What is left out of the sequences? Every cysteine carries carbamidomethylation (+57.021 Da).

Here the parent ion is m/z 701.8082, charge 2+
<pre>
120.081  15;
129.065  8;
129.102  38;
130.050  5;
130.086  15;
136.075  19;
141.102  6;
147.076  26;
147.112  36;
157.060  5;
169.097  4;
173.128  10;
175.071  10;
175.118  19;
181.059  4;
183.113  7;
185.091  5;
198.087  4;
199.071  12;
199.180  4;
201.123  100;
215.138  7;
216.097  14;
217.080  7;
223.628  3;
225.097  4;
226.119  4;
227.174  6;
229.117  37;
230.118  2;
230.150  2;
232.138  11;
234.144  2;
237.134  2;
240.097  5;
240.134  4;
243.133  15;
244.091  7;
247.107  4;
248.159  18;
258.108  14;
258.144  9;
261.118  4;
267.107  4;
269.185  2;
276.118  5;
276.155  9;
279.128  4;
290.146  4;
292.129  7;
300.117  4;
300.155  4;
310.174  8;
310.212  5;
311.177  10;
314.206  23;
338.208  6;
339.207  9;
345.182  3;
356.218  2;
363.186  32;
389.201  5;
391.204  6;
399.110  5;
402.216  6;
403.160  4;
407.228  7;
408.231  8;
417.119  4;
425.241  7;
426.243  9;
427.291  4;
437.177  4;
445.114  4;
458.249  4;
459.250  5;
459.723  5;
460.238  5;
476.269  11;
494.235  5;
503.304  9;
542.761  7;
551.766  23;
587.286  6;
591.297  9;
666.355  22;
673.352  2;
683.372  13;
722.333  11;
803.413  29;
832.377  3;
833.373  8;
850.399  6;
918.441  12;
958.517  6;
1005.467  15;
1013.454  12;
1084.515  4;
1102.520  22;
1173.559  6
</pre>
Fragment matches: {"y1": 147.112, "y2": 248.159, "y3": 363.186, "y4": 476.269, "y5": 591.297, "y6": 722.333, "y7": 850.399, "y8": 1013.454, "b2": 175.071, "y1-H2O": 129.102, "y1-NH3": 130.086, "y2-H2O": 230.150, "y7-H2O": 832.377, "y7-NH3": 833.373, "b2-H2O": 157.060, "b3-H2O": 244.091, "a2": 147.076, "immonium Y": 136.075}
Call: SSSQYQMDIDTK
How sure: 0.99
PTMs: none; Elemental formula: C57H91N15O24S; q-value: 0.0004; Taxon: Mus musculus; Neutral mass: 1401.602 Da; Order taken from the database: S3-Q4

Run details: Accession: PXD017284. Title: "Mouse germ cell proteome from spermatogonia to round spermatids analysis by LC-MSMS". Taxonomy: Mus musculus. Sample details: material: male germ cells; fraction: fraction 1. Protein digestion was performed with trypsin. The mass spectrometer used was Q Exactive HF, with HCD as the fragmentation method.